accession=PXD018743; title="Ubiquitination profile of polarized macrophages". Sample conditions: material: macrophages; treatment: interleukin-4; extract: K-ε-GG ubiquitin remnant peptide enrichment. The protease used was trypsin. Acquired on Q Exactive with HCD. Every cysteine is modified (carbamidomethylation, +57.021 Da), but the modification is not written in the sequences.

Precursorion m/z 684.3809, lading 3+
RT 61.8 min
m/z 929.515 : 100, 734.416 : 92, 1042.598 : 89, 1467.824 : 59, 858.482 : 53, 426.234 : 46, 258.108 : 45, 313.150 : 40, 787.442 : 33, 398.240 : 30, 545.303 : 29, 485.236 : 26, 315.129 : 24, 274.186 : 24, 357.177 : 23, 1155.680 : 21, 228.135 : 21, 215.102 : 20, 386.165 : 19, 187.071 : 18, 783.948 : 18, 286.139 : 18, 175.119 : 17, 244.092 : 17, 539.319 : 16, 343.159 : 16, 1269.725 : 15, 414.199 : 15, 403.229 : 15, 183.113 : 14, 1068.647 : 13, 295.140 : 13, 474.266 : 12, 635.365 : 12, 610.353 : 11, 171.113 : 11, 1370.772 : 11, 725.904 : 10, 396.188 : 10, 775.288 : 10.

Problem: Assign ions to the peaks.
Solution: int AV (171.113); y1 (175.119); int DA (187.071); int VD (215.102); b3 (228.135); int DAA (258.108); y2 (274.186); int AVD (286.139); int PTN-H2O (295.140); int PTN (313.150); b4 (343.159); int AVDA (357.177); b5-H2O (396.188); y3 (403.229); b5 (414.199); int PTNI (426.234); y4 (474.266); b6 (485.236); int PTNII (539.319); y5 (545.303); int PTNIIA (610.353); y11 2+ (635.365); y13-NH3 2+ (725.904); y13 2+ (734.416); y14 2+ (783.948); y6 (787.442); y7 (858.482); y8 (929.515); y9 (1042.598); y10 (1155.680); y11 (1269.725); y12 (1370.772); y13 (1467.824)

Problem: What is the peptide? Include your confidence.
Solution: GAVDAAVPTNIIAAK[GG]AAEVR (almost certain, 99%)

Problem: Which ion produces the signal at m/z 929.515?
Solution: Ion y8 is the peak at m/z 929.515: the last 8 residues (AAKAAEVR), charge 1+.

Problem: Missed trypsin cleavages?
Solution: Zero.

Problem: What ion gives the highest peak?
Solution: At m/z 929.515 the ion is y8, which denotes the last 8 residues (AAKAAEVR), charge 1+.